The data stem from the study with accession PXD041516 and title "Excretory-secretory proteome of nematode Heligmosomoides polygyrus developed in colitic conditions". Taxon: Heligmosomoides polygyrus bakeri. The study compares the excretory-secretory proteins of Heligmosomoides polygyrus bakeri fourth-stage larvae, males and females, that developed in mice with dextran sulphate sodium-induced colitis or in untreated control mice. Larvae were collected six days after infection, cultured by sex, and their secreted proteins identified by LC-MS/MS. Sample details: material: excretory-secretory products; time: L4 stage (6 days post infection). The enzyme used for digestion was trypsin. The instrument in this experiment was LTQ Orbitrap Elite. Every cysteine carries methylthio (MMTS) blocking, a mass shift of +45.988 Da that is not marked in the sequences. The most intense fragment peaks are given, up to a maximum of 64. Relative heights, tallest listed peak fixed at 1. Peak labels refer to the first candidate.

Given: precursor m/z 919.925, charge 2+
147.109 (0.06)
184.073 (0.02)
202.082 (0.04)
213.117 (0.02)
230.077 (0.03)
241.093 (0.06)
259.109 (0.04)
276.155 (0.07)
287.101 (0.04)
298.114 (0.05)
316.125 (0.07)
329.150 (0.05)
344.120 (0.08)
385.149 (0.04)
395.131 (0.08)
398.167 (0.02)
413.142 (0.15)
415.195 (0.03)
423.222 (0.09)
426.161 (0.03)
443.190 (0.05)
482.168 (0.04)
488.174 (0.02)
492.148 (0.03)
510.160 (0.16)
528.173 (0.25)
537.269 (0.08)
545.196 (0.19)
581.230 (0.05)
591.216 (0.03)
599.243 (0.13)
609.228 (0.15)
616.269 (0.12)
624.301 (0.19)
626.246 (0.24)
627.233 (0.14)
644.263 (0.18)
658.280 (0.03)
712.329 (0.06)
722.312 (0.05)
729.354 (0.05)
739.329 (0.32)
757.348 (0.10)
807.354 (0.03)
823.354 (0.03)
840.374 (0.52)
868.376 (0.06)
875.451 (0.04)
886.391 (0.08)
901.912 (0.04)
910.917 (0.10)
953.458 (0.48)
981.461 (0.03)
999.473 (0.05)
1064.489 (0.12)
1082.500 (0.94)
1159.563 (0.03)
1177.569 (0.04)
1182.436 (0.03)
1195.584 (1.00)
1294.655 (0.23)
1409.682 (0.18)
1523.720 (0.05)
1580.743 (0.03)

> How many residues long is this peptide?
18 residues.

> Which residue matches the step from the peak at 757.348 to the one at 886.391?
A gap of 129.043 fits glutamate (E), residue mass 129.043.

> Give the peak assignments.
276.155	y2
423.222	y3
537.269	y4
624.301	y5
739.329	y6
840.374	y7
953.458	y8
1082.500	y9
1195.584	y10
1294.655	y11
1409.682	y12
1523.720	y13
1580.743	y14
202.082	b3
316.125	b5
545.196	b7
644.263	b8
757.348	b9
886.391	b10
999.473	b11
823.354	y7-NH3
1064.489	y9-H2O
1177.569	y10-H2O
184.073	b3-H2O
241.093	b4-H2O
298.114	b5-H2O
413.142	b6-NH3
528.173	b7-NH3
627.233	b8-NH3
868.376	b10-H2O
981.461	b11-H2O
616.269	a8
729.354	a9
910.917	precursor-H2O^2
230.077	int ND
287.101	int GND
344.120	int GGND

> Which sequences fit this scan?
GGSGGNDVIELTDSNFEK (99%)

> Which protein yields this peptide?
Protein disulfide-isomerase A6 homolog (HPBE_LOCUS20511, A0A183GE00), residues 185 to 202.

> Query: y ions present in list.
y2, y3, y4, y5, y6, y7, y8, y9, y10, y11, y12, y13 and y14.